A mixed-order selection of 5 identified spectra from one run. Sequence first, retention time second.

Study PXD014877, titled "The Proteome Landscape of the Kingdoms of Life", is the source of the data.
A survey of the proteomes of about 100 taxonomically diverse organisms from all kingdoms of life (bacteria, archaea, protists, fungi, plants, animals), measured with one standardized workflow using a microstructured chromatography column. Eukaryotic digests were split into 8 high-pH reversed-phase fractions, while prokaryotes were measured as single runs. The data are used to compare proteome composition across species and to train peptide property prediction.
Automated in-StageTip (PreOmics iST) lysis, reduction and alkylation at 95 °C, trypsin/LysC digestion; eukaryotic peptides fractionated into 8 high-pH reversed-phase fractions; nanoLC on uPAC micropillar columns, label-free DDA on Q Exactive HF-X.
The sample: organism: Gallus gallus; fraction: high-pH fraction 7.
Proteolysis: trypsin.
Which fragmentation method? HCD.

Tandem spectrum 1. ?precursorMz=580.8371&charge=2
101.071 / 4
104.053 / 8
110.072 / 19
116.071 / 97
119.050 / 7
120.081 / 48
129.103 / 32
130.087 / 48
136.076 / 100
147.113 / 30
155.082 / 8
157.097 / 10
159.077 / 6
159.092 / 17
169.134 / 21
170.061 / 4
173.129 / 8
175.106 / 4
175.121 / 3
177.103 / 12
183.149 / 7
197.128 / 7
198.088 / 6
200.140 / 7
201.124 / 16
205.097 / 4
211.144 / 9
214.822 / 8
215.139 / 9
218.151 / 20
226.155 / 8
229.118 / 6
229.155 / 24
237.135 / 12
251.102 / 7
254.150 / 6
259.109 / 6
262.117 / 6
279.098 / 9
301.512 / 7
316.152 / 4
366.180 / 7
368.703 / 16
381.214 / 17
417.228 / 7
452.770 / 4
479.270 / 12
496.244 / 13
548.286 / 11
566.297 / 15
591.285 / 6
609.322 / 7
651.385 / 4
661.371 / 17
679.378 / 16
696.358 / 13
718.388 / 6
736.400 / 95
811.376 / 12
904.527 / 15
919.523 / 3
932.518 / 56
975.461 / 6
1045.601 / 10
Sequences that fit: {"HVELSLGPVLP": 0.99}
Identified fragments:
101.071 / 4 unknown
104.053 / 8 unknown
110.072 / 19 imm H
116.071 / 97 y1
119.050 / 7 unknown
120.081 / 48 unknown
129.103 / 32 unknown
130.087 / 48 unknown
136.076 / 100 unknown
147.113 / 30 unknown
155.082 / 8 int GP
157.097 / 10 unknown
159.077 / 6 unknown
159.092 / 17 unknown
169.134 / 21 int PV-CO
170.061 / 4 unknown
173.129 / 8 int LS-CO
175.106 / 4 unknown
175.121 / 3 unknown
177.103 / 12 unknown
183.149 / 7 unknown
197.128 / 7 int PV
198.088 / 6 unknown
200.140 / 7 unknown
201.124 / 16 int LS
205.097 / 4 unknown
211.144 / 9 y2-H2O
214.822 / 8 unknown
215.139 / 9 unknown
218.151 / 20 unknown
226.155 / 8 unknown
229.118 / 6 int VE
229.155 / 24 y2
237.135 / 12 b2
251.102 / 7 unknown
254.150 / 6 int GPV
259.109 / 6 unknown
262.117 / 6 unknown
279.098 / 9 unknown
301.512 / 7 unknown
316.152 / 4 unknown
366.180 / 7 b3
368.703 / 16 b7 2+
381.214 / 17 unknown
417.228 / 7 b8 2+
452.770 / 4 unknown
479.270 / 12 b4
496.244 / 13 unknown
548.286 / 11 b5-H2O
566.297 / 15 b5
591.285 / 6 unknown
609.322 / 7 unknown
651.385 / 4 a6
661.371 / 17 b6-H2O
679.378 / 16 b6
696.358 / 13 unknown
718.388 / 6 b7-H2O
736.400 / 95 b7
811.376 / 12 unknown
904.527 / 15 a9
919.523 / 3 unknown
932.518 / 56 b9
975.461 / 6 unknown
1045.601 / 10 b10
Elution time: 160.8 minutes

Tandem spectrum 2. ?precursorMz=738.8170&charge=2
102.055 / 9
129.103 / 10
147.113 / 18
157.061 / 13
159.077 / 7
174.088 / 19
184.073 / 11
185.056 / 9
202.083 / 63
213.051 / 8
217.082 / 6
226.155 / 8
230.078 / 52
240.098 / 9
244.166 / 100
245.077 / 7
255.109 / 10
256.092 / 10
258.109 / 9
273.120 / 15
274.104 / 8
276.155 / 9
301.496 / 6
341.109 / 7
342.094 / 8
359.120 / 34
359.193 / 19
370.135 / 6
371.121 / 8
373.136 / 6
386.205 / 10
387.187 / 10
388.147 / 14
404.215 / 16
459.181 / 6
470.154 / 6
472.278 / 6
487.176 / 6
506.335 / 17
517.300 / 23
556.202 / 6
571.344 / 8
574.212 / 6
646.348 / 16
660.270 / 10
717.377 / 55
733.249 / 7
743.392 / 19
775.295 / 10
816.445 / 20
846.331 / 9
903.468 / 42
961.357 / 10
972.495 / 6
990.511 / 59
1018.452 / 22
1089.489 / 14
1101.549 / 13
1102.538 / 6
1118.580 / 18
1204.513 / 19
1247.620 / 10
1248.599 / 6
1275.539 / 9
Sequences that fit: {"NSADAN[+0.9840]C[+57.0215]GDVIDPK": 0.99}
Identified fragments:
102.055 / 9 unknown
129.103 / 10 y1-H2O
147.113 / 18 y1
157.061 / 13 unknown
159.077 / 7 int SA
174.088 / 19 a2
184.073 / 11 b2-H2O
185.056 / 9 b2-NH3
202.083 / 63 b2
213.051 / 8 unknown
217.082 / 6 unknown
226.155 / 8 y2-H2O
230.078 / 52 unknown
240.098 / 9 unknown
244.166 / 100 y2
245.077 / 7 unknown
255.109 / 10 b3-H2O
256.092 / 10 b3-NH3
258.109 / 9 int ADA
273.120 / 15 b3
274.104 / 8 int SAD
276.155 / 9 unknown
301.496 / 6 unknown
341.109 / 7 unknown
342.094 / 8 unknown
359.120 / 34 unknown
359.193 / 19 y3
370.135 / 6 b4-H2O
371.121 / 8 b4-NH3
373.136 / 6 int ADAN[+0.9840]
386.205 / 10 unknown
387.187 / 10 unknown
388.147 / 14 b4
404.215 / 16 unknown
459.181 / 6 b5
470.154 / 6 unknown
472.278 / 6 y4
487.176 / 6 unknown
506.335 / 17 unknown
517.300 / 23 unknown
556.202 / 6 b6-H2O
571.344 / 8 y5
574.212 / 6 b6
646.348 / 16 unknown
660.270 / 10 unknown
717.377 / 55 unknown
733.249 / 7 unknown
743.392 / 19 y7
775.295 / 10 unknown
816.445 / 20 unknown
846.331 / 9 unknown
903.468 / 42 unknown
961.357 / 10 unknown
972.495 / 6 unknown
990.511 / 59 unknown
1018.452 / 22 y9
1089.489 / 14 y10
1101.549 / 13 unknown
1102.538 / 6 unknown
1118.580 / 18 unknown
1204.513 / 19 y11
1247.620 / 10 unknown
1248.599 / 6 unknown
1275.539 / 9 unknown
Elution time: 56.2 minutes

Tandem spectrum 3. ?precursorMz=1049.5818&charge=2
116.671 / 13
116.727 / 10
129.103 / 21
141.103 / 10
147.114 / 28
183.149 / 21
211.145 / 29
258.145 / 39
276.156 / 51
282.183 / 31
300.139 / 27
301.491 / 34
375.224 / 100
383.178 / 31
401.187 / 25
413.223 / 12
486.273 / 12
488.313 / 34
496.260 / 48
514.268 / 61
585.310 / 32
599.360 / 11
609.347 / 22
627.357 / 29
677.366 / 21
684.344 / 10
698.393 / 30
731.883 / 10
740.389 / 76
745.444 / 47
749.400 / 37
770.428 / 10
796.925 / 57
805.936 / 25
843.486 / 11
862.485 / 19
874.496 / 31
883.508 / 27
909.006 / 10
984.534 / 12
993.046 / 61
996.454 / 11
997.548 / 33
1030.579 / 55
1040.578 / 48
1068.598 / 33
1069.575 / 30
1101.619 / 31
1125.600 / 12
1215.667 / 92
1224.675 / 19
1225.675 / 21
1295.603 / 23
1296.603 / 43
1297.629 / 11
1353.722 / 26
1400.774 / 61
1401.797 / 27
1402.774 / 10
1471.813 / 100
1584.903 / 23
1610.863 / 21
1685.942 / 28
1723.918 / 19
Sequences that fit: {"IPAMTIAK[+57.0215]NAGVEGSLIVEK": 0.90}
Identified fragments:
116.671 / 13 unknown
116.727 / 10 unknown
129.103 / 21 y1-H2O
141.103 / 10 unknown
147.114 / 28 y1
183.149 / 21 a2
211.145 / 29 b2
258.145 / 39 y2-H2O
276.156 / 51 y2
282.183 / 31 b3
300.139 / 27 int PAM
301.491 / 34 unknown
375.224 / 100 y3
383.178 / 31 unknown
401.187 / 25 int PAMT
413.223 / 12 b4
486.273 / 12 a5
488.313 / 34 y4
496.260 / 48 b5-H2O
514.268 / 61 b5
585.310 / 32 int PAMTIA
599.360 / 11 a6
609.347 / 22 b6-H2O
627.357 / 29 b6
677.366 / 21 b13 2+
684.344 / 10 unknown
698.393 / 30 b7
731.883 / 10 unknown
740.389 / 76 b15-H2O 2+
745.444 / 47 y7
749.400 / 37 b15 2+
770.428 / 10 unknown
796.925 / 57 b16-H2O 2+
805.936 / 25 b16 2+
843.486 / 11 y16 2+
862.485 / 19 b17 2+
874.496 / 31 y8
883.508 / 27 b8
909.006 / 10 y17 2+
984.534 / 12 y19-NH3 2+
993.046 / 61 y19 2+
996.454 / 11 unknown
997.548 / 33 b9
1030.579 / 55 y10
1040.578 / 48 precursor-H2O 2+
1068.598 / 33 b10
1069.575 / 30 unknown
1101.619 / 31 y11
1125.600 / 12 b11
1215.667 / 92 y12
1224.675 / 19 b12
1225.675 / 21 b12 isotope
1295.603 / 23 unknown
1296.603 / 43 unknown
1297.629 / 11 unknown
1353.722 / 26 b13
1400.774 / 61 y13
1401.797 / 27 unknown
1402.774 / 10 unknown
1471.813 / 100 y14
1584.903 / 23 y15
1610.863 / 21 b16
1685.942 / 28 y16
1723.918 / 19 b17
Elution time: 135.8 minutes

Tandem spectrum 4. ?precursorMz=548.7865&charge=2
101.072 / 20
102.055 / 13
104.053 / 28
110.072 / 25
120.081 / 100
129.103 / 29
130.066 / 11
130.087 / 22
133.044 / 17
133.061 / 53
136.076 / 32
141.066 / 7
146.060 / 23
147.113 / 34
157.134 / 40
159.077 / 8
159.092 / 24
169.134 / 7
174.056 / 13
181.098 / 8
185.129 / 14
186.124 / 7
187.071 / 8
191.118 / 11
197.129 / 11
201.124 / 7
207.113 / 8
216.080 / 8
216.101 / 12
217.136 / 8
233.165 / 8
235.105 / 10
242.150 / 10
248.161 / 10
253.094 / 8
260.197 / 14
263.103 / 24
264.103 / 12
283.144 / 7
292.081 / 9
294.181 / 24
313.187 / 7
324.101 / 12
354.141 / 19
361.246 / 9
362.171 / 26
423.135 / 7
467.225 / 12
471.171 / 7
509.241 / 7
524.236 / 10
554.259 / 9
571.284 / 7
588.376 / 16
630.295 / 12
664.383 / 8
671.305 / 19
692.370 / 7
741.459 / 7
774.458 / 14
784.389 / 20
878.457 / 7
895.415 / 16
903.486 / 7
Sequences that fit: {"ALQLFDDFK": 0.99}
Identified fragments:
101.072 / 20 imm Q
102.055 / 13 unknown
104.053 / 28 unknown
110.072 / 25 unknown
120.081 / 100 imm F
129.103 / 29 y1-H2O
130.066 / 11 unknown
130.087 / 22 y1-NH3
133.044 / 17 unknown
133.061 / 53 unknown
136.076 / 32 unknown
141.066 / 7 unknown
146.060 / 23 unknown
147.113 / 34 y1
157.134 / 40 a2
159.077 / 8 unknown
159.092 / 24 unknown
169.134 / 7 unknown
174.056 / 13 unknown
181.098 / 8 unknown
185.129 / 14 b2
186.124 / 7 unknown
187.071 / 8 unknown
191.118 / 11 unknown
197.129 / 11 unknown
201.124 / 7 unknown
207.113 / 8 unknown
216.080 / 8 unknown
216.101 / 12 unknown
217.136 / 8 unknown
233.165 / 8 unknown
235.105 / 10 unknown
242.150 / 10 unknown
248.161 / 10 unknown
253.094 / 8 unknown
260.197 / 14 unknown
263.103 / 24 unknown
264.103 / 12 unknown
283.144 / 7 unknown
292.081 / 9 unknown
294.181 / 24 y2
313.187 / 7 b3
324.101 / 12 unknown
354.141 / 19 unknown
361.246 / 9 unknown
362.171 / 26 unknown
423.135 / 7 unknown
467.225 / 12 unknown
471.171 / 7 unknown
509.241 / 7 unknown
524.236 / 10 y4
554.259 / 9 unknown
571.284 / 7 unknown
588.376 / 16 unknown
630.295 / 12 unknown
664.383 / 8 unknown
671.305 / 19 y5
692.370 / 7 unknown
741.459 / 7 unknown
774.458 / 14 unknown
784.389 / 20 y6
878.457 / 7 unknown
895.415 / 16 y7-NH3
903.486 / 7 unknown
Elution time: 148.0 minutes

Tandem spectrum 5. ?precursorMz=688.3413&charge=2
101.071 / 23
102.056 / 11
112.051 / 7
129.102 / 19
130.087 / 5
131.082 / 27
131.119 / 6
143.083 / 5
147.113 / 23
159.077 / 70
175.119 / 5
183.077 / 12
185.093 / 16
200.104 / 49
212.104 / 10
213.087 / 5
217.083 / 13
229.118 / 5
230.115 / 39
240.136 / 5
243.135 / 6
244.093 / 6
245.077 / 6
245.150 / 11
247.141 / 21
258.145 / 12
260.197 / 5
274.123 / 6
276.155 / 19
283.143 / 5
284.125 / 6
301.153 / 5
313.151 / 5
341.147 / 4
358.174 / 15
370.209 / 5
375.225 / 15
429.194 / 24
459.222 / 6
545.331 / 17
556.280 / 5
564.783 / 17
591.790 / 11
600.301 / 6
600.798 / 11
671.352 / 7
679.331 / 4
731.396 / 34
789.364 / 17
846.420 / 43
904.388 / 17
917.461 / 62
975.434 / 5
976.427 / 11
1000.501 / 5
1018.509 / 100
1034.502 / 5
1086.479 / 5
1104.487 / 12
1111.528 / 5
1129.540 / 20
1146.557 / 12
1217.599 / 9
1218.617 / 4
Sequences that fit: {"SAAQTADGEGLVEK": 0.99}
Identified fragments:
101.071 / 23 imm Q
102.056 / 11 imm E
112.051 / 7 unknown
129.102 / 19 y1-H2O
130.087 / 5 y1-NH3
131.082 / 27 a2
131.119 / 6 unknown
143.083 / 5 int AA
147.113 / 23 y1
159.077 / 70 b2
175.119 / 5 unknown
183.077 / 12 unknown
185.093 / 16 unknown
200.104 / 49 int AQ
212.104 / 10 b3-H2O
213.087 / 5 unknown
217.083 / 13 unknown
229.118 / 5 int VE
230.115 / 39 b3
240.136 / 5 unknown
243.135 / 6 unknown
244.093 / 6 int ADG
245.077 / 6 unknown
245.150 / 11 unknown
247.141 / 21 unknown
258.145 / 12 y2-H2O
260.197 / 5 unknown
274.123 / 6 unknown
276.155 / 19 y2
283.143 / 5 int AQT-H2O
284.125 / 6 unknown
301.153 / 5 int AQT
313.151 / 5 unknown
341.147 / 4 b4-NH3
358.174 / 15 b4
370.209 / 5 unknown
375.225 / 15 y3
429.194 / 24 unknown
459.222 / 6 b5
545.331 / 17 y5
556.280 / 5 unknown
564.783 / 17 y11-H2O 2+
591.790 / 11 unknown
600.301 / 6 y12-H2O 2+
600.798 / 11 y12-NH3 2+
671.352 / 7 unknown
679.331 / 4 precursor-H2O 2+
731.396 / 34 y7
789.364 / 17 unknown
846.420 / 43 y8
904.388 / 17 unknown
917.461 / 62 y9
975.434 / 5 unknown
976.427 / 11 unknown
1000.501 / 5 y10-H2O
1018.509 / 100 y10
1034.502 / 5 unknown
1086.479 / 5 unknown
1104.487 / 12 unknown
1111.528 / 5 unknown
1129.540 / 20 y11-NH3
1146.557 / 12 y11
1217.599 / 9 y12
1218.617 / 4 unknown
Elution time: 53.4 minutes